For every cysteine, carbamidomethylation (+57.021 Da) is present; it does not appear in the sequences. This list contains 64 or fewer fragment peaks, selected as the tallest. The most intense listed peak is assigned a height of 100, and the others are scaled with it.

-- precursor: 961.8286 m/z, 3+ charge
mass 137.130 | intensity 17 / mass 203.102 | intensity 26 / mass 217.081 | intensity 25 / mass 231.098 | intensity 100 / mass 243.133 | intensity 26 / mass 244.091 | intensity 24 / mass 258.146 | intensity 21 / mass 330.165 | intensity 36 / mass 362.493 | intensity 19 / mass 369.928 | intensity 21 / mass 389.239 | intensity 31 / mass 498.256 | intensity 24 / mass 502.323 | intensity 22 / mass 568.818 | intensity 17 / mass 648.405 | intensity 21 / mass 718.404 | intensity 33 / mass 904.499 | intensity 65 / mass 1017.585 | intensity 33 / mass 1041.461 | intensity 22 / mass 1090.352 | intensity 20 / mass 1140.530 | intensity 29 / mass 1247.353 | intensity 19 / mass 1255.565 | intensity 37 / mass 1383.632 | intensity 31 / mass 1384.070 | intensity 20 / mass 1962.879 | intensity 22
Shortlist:
1. TEATAALHDMVDQLEQILSVSELLEK (90%)
PTMs: none; Molecular formula: C124H207N31O45S; Calculated monoisotopic mass: 2882.4583 Da; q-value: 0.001; Organism: Felis catus; Order not fixed by the main ion series: T1-E2, A3-M10, L14-I17, S19-V20, S21-E22, L24-K26
Matched peaks:
203.102  a2
217.081  internal SE
231.098  b2
243.133  internal LE
244.091  internal DQ
258.146  y2-H2O
330.165  internal SEL
389.239  y3
502.323  y4
718.404  y6
904.499  y8
1017.585  y9
1041.461  b10
1140.530  b11
1255.565  b12
1383.632  b13

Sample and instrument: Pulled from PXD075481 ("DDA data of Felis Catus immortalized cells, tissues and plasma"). Source species: Felis catus. Conditions of this sample: material: brain tissue; health: healthy. The protein sample was treated with trypsin for digestion. Data were collected with HCD fragmentation on Q Exactive HF.